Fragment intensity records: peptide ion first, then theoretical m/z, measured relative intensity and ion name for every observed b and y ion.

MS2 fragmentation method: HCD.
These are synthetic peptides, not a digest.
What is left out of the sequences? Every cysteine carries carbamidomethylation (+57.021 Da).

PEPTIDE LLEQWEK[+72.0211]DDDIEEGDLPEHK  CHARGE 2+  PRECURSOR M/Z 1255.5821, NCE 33
147.11; I=13 y1
227.18; I=50 b2
284.17; I=42 y2
356.22; I=27 b3
484.28; I=14 b4
510.27; I=100 y4
623.35; I=61 y5
670.36; I=15 b5
795.40; I=28 y7
799.40; I=23 b6
924.44; I=33 y8
1053.48; I=31 y9
1166.57; I=28 y10
1396.62; I=34 y12
1511.65; I=32 y13
1711.77; I=28 y14

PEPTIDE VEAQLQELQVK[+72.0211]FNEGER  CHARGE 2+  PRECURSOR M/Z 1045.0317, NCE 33
175.12; I=24 y1
229.12; I=58 b2
300.16; I=22 b3
304.16; I=3 y2
361.18; I=33 y3
428.21; I=25 b4
490.23; I=9 y4
541.30; I=18 b5
604.27; I=27 y5
669.36; I=8 b6
751.34; I=62 y6
798.40; I=7 b7
911.48; I=6 b8
951.45; I=100 y7
995.50; I=2 y16^2
1039.54; I=3 b9
1050.52; I=77 y8
1138.61; I=2 b10
1178.58; I=88 y9
1291.66; I=79 y10
1420.71; I=84 y11
1548.77; I=70 y12
1661.85; I=38 y13
1789.91; I=3 y14
1860.95; I=3 y15

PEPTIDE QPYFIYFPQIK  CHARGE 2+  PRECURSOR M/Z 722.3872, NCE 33
147.11; I=16 y1
226.12; I=38 b2
260.20; I=18 y2
388.26; I=3 y3
389.18; I=2 b3
485.31; I=100 y4
536.25; I=5 b4
632.38; I=22 y5
649.33; I=5 b5
795.44; I=39 y6
908.52; I=26 y7
959.47; I=2 b7
1055.59; I=12 y8
1218.66; I=10 y9

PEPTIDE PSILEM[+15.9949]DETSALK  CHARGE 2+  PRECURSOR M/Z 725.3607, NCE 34
147.11; I=77 y1
185.09; I=100 b2
260.20; I=22 y2
298.18; I=95 b3
331.23; I=35 y3
411.26; I=29 b4
418.27; I=16 y4
519.31; I=25 y5
540.30; I=9 b5
648.36; I=17 y6
763.38; I=28 y7
910.42; I=30 y8
1039.46; I=61 y9
1152.55; I=59 y10
1265.63; I=13 y11
1352.66; I=14 y12

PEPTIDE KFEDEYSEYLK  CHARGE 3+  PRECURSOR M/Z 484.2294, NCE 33
147.11; I=55 y1
260.20; I=36 y2
276.17; I=10 b2
405.21; I=26 b3
423.26; I=41 y3
466.22; I=7 y7^2
520.24; I=39 b4
552.30; I=28 y4
639.33; I=100 y5
649.28; I=47 b5
802.40; I=16 y6
812.35; I=6 b6

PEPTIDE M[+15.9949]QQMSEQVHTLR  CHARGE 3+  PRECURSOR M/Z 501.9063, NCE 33
175.12; I=100 y1
263.66; I=6 y4^2
276.10; I=14 b2
288.20; I=25 y2
313.19; I=7 y5^2
389.25; I=35 y3
404.16; I=8 b3
526.31; I=64 y4
550.78; I=22 y9^2
608.76; I=9 b10^2
625.38; I=22 y5
753.44; I=18 y6
882.48; I=15 y7
969.51; I=23 y8
1100.55; I=16 y9

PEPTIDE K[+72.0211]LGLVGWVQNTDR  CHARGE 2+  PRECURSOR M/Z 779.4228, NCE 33
175.12; I=31 y1
290.15; I=2 y2
314.21; I=24 b2
371.23; I=56 b3
391.19; I=3 y3
484.31; I=12 b4
505.24; I=6 y4
527.31; I=1 b9^2
583.38; I=2 b5
633.30; I=13 y5
640.40; I=1 b6
732.36; I=18 y6
826.48; I=1 b7
918.44; I=15 y7
975.46; I=100 y8
1074.53; I=58 y9
1187.62; I=11 y10
1244.64; I=76 y11
1357.72; I=11 y12

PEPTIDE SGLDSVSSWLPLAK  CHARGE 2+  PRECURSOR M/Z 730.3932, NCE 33
145.06; I=4 b2
147.11; I=4 y1
218.15; I=15 y2
258.14; I=11 b3
331.23; I=4 y3
373.17; I=15 b4
428.29; I=100 y4
460.20; I=6 b5
541.37; I=12 y5
559.27; I=2 b6
646.30; I=1 b7
727.45; I=7 y6
814.48; I=12 y7
901.51; I=44 y8
1000.58; I=10 y9
1032.50; I=1 b10
1087.61; I=14 y10
1202.64; I=14 y11

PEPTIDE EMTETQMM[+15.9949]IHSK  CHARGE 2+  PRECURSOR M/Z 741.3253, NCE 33
147.11; I=100 y1
234.14; I=25 y2
261.09; I=21 b2
362.14; I=4 b3
371.20; I=50 y3
484.29; I=21 y4
496.24; I=11 y8^2
611.28; I=13 y10^2
631.32; I=14 y5
762.36; I=40 y6
890.42; I=24 y7
991.47; I=52 y8
1120.51; I=22 y9
1221.56; I=27 y10

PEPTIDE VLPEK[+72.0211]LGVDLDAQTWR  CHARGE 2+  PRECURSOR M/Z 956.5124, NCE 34
175.12; I=11 y1
213.16; I=5 b2
310.21; I=1 b3
361.20; I=4 y2
439.26; I=1 b4
462.25; I=7 y3
590.30; I=4 y4
639.37; I=6 b5
661.34; I=37 y5
737.39; I=1 y12^2
752.46; I=1 b6
776.37; I=12 y6
809.48; I=1 b7
850.44; I=9 y14^2
889.45; I=26 y7
1004.48; I=38 y8
1103.55; I=15 y9
1160.57; I=100 y10
1251.68; I=2 b11
1273.65; I=49 y11
1473.77; I=15 y12
1602.81; I=4 y13
1699.86; I=9 y14

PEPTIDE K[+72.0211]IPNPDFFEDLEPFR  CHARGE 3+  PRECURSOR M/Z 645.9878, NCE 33
175.12; I=34 y1
210.12; I=4 y3^2
311.68; I=1 b5^2
314.21; I=39 b2
322.19; I=4 y2
369.20; I=5 b6^2
411.26; I=2 b3
419.24; I=100 y3
442.73; I=2 b7^2
525.30; I=29 b4
548.28; I=43 y4
622.36; I=1 b5
661.37; I=60 y5
706.33; I=2 y11^2
737.38; I=25 b6
759.36; I=3 b12^2
776.39; I=81 y6
868.42; I=2 y14^2
884.45; I=30 b7
905.44; I=73 y7
1031.52; I=3 b8
1052.50; I=41 y8
1199.57; I=19 y9
1275.59; I=5 b10
1314.60; I=3 y10
1411.65; I=10 y11